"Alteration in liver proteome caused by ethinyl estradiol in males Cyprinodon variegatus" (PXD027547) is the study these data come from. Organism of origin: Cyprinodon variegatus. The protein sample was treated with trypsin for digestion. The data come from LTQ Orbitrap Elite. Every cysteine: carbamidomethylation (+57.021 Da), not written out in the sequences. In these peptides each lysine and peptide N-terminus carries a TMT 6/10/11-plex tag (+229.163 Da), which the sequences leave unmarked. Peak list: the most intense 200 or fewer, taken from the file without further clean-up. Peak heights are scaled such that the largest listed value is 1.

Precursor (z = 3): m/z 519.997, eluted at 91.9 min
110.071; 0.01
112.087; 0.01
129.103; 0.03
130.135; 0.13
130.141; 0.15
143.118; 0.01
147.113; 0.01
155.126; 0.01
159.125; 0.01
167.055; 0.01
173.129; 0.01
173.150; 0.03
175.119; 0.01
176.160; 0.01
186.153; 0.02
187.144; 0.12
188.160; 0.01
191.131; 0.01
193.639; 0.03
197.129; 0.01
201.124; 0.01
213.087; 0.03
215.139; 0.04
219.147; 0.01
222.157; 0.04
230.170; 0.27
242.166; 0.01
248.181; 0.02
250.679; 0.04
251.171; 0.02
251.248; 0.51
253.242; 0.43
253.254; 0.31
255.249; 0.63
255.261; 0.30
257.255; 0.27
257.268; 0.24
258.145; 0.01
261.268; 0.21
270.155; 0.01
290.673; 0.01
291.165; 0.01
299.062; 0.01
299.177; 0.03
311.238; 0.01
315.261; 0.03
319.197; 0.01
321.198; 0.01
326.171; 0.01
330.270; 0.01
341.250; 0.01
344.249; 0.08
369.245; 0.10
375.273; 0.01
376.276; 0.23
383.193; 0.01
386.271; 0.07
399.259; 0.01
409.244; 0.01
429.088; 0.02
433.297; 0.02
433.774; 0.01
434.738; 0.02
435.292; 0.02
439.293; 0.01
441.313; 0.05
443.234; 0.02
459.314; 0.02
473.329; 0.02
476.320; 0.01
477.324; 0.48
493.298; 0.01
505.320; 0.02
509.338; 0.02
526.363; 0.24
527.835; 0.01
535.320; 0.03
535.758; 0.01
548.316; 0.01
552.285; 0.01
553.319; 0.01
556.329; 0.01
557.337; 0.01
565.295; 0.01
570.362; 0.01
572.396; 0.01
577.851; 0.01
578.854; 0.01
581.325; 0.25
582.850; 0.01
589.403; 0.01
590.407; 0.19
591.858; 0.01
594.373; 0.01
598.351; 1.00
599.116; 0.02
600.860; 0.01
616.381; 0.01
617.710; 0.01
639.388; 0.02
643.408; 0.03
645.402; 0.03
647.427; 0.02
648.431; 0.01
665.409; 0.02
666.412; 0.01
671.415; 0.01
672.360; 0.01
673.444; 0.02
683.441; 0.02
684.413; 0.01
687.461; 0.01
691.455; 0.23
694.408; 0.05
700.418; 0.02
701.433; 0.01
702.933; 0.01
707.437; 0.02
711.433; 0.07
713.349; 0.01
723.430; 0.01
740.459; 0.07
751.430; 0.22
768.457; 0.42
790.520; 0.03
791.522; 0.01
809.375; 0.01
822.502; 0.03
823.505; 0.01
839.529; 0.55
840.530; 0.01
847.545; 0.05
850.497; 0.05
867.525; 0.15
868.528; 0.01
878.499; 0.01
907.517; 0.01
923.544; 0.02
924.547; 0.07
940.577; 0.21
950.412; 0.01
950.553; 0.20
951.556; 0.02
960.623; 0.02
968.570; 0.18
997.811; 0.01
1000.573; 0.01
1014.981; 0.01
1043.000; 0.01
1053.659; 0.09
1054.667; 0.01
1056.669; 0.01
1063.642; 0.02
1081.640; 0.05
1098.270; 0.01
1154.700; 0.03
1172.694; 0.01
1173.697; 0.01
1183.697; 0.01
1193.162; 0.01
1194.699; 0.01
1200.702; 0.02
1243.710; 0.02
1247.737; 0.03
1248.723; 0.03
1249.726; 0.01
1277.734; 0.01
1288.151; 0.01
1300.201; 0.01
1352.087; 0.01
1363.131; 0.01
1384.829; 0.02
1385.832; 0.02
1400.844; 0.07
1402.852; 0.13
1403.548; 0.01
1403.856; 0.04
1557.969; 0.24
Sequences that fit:
1. RPDLGVTLTK - 65%
2. RPDLGVTITK - 30%
Leucine and isoleucine cannot be told apart here.
Measured neutral mass: 1556.969 Da
Identified fragments for the first candidate:
* 112.087 = imm R-17
* 130.135 = reporter ion
* 130.141 = reporter ion
* 193.639 = b1^2
* 230.170 = intact tag
* 242.166 = b2^2
* 258.145 = int. GVT
* 290.673 = b3-18^2
* 291.165 = b3-17^2
* 326.171 = int. PDL
* 376.276 = y1
* 383.193 = int. PDLG
* 386.271 = b1
* 459.314 = y2-18
* 477.324 = y2
* 572.396 = y3-18
* 577.851 = y9-18^2
* 581.325 = b3-17
* 582.850 = b9-18^2
* 590.407 = y3
* 591.858 = b9^2
* 598.351 = b3
* 673.444 = y4-18
* 683.441 = a4
* 691.455 = y4
* 694.408 = b4-17
* 711.433 = b4
* 740.459 = a5
* 751.430 = b5-17
* 768.457 = b5
* 790.520 = y5
* 791.522 = y5 isotope
* 839.529 = a6
* 840.530 = a6 isotope
* 847.545 = y6
* 850.497 = b6-17
* 867.525 = b6
* 868.528 = b6 isotope
* 940.577 = a7
* 950.553 = b7-18
* 951.556 = b7-18 isotope
* 960.623 = y7
* 968.570 = b7
* 1063.642 = b8-18
* 1154.700 = y9-18
* 1557.969 = p